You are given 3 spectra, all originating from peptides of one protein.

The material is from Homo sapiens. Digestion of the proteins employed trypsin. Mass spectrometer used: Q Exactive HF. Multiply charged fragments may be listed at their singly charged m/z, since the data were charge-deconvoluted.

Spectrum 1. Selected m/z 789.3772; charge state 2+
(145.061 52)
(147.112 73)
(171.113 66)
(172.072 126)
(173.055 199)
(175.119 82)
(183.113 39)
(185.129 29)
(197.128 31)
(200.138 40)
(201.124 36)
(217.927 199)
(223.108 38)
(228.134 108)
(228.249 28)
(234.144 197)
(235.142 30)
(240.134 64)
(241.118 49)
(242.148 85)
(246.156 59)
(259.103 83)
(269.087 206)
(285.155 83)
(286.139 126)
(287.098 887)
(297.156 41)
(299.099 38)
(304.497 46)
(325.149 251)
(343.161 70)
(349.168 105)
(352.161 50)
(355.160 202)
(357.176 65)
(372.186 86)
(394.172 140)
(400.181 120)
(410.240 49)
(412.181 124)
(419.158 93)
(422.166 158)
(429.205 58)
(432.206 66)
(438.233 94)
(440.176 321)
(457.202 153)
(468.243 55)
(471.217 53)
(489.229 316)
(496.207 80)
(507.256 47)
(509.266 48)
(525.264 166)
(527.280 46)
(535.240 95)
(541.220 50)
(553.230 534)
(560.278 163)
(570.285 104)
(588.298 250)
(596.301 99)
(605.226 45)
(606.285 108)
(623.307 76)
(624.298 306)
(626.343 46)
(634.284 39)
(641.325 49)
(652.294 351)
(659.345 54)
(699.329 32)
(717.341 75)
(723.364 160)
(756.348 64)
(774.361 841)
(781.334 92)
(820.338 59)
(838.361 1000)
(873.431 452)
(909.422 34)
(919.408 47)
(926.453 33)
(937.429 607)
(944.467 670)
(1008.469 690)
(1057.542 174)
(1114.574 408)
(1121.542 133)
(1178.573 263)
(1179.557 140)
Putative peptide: DGNLGLAVGEVGM[+15.9949]DSK
Chance of being right: 99%
Interpreted peaks:
145.061 a2
147.112 y1
171.113 internal-LG
172.072 internal-GN
173.055 b2
185.129 internal-LA
200.138 internal-NL-CO
228.134 internal-NL
234.144 y2
242.148 internal-GLA
259.103 a3
269.087 b3-H2O
285.155 internal-GNL
286.139 internal-VGE
287.098 b3
343.161 internal-GEVG
349.168 y3
357.176 internal-AVGE
372.186 a4
400.181 b4
419.158 internal-VGM[+15.9949]D
429.205 a5
432.206 y4-CH4SO
440.176 b5-NH3
457.202 b5
489.229 y5-CH4SO
496.207 y4
553.230 y5
570.285 b6
588.298 y6-CH4SO
623.307 b7-H2O
624.298 b7-NH3
634.284 y6-H2O
641.325 b7
652.294 y6
717.341 y7-CH4SO
723.364 b8-NH3
774.361 y8-CH4SO
781.334 y7
820.338 y8-H2O
838.361 y8
873.431 y9-CH4SO
909.422 b10-NH3
919.408 y9-H2O
926.453 b10
937.429 y9
944.467 y10-CH4SO
1008.469 y10
1057.542 y11-CH4SO
1114.574 y12-CH4SO
1121.542 y11
1178.573 y12

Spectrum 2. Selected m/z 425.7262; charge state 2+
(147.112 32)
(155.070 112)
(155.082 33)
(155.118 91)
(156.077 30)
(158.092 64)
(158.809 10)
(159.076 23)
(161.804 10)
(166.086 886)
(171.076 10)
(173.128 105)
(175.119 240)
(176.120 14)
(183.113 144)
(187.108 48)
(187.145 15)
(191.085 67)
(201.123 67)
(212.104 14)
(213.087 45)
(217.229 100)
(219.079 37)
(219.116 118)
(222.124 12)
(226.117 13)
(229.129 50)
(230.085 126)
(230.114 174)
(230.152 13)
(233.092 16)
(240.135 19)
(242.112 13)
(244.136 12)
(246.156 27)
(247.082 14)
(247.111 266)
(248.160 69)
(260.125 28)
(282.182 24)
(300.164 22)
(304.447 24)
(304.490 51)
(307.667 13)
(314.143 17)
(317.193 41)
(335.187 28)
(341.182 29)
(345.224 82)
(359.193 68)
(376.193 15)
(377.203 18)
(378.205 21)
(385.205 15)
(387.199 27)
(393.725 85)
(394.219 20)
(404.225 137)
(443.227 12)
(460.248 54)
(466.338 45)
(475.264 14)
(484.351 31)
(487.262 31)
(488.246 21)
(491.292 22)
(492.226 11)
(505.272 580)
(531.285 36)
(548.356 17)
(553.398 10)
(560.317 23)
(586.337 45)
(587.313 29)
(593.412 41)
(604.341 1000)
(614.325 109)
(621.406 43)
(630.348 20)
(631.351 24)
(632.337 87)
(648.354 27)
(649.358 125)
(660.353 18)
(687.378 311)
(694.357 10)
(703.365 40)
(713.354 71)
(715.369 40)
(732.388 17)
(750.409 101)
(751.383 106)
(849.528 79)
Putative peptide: VM[+15.9949]VTSAAR
Chance of being right: 99%
Interpreted peaks:
158.092 y1-NH3
175.119 y1
183.113 b2-CH4SO
212.104 internal-SAA-H2O
219.116 a2
229.129 y2-NH3
230.114 internal-SAA
242.112 internal-TSA-H2O
244.136 y5-H2O++
246.156 y2
247.111 b2
260.125 internal-TSA
282.182 b3-CH4SO
300.164 y3-NH3
317.193 y3
359.193 internal-VTSA
376.193 y7++
387.199 y4-NH3
393.725 p-CH4SO++
404.225 y4
487.262 y5-H2O
488.246 y5-NH3
505.272 y5
587.313 y6-NH3
604.341 y6
687.378 y7-CH4SO
751.383 y7

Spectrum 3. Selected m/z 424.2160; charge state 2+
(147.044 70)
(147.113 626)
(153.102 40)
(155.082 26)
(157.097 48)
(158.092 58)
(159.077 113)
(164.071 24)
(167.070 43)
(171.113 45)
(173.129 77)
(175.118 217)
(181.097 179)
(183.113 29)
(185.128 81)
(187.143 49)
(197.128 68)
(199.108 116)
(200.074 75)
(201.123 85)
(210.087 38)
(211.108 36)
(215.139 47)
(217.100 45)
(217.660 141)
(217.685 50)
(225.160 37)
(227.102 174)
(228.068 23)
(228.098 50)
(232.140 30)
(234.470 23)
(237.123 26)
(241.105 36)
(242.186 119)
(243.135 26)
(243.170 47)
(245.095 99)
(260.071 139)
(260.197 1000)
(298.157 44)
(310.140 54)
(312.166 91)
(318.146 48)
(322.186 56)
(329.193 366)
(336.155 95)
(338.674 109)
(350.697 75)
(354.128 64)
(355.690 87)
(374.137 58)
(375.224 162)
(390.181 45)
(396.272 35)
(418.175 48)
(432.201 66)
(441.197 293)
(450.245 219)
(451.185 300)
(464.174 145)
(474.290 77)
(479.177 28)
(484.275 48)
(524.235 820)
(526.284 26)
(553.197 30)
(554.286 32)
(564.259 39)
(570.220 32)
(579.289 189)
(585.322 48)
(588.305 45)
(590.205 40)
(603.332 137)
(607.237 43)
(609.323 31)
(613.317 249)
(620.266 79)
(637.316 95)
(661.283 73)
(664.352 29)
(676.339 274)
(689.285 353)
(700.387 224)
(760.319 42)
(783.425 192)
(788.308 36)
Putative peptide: M[+15.9949]PEVDLK
Chance of being right: 99%
Interpreted peaks:
147.113 y1
181.097 b2-CH4SO
217.100 a2
242.186 y2-H2O
243.170 y2-NH3
245.095 b2
260.197 y2
310.140 b3-CH4SO
350.697 y6++
374.137 b3
375.224 y3
441.197 internal-PEVD
474.290 y4
524.235 b5-CH4SO
570.220 b5-H2O
585.322 y5-H2O
603.332 y5
637.316 b6-CH4SO
700.387 y6

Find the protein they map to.
Protein AHNAK2 (AHNAK2, Q8IVF2).